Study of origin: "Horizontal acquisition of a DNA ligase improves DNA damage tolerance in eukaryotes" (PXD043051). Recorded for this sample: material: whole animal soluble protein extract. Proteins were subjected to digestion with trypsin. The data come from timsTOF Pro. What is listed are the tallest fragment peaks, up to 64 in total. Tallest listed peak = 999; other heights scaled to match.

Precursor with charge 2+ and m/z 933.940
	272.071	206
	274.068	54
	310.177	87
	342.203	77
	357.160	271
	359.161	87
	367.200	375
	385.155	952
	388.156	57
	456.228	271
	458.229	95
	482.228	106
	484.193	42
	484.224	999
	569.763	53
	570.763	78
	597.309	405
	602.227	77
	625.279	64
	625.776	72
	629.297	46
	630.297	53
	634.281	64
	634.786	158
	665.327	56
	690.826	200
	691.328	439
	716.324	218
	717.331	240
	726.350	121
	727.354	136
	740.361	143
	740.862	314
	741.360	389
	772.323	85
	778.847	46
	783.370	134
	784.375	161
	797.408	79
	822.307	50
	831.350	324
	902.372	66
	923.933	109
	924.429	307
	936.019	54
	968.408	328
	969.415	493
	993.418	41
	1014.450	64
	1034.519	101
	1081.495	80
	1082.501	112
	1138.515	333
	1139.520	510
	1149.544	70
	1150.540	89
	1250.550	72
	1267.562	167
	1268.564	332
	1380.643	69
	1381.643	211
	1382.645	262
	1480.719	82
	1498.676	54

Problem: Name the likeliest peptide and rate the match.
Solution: {"C(+57.02)QVVLEGLHDSFDGYK": 0.99}

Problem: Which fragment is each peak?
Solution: b_2-NH3 at 272.071, y_2 at 310.177, VLE internal at 342.203, y_3 at 367.200, y_4 at 482.228, y_10^2 at 569.763, y_11-H2O^2 at 625.279, y_11-NH3^2 at 625.776, y_5 at 629.297, y_11^2 at 634.281, y_12^2 at 690.826, y_6 at 716.324, y_13^2 at 740.361, y_7 at 831.350, y_8 at 968.408, y_9 at 1081.495, y_10 at 1138.515, y_11-NH3 at 1250.550, y_11 at 1267.562, y_12 at 1380.643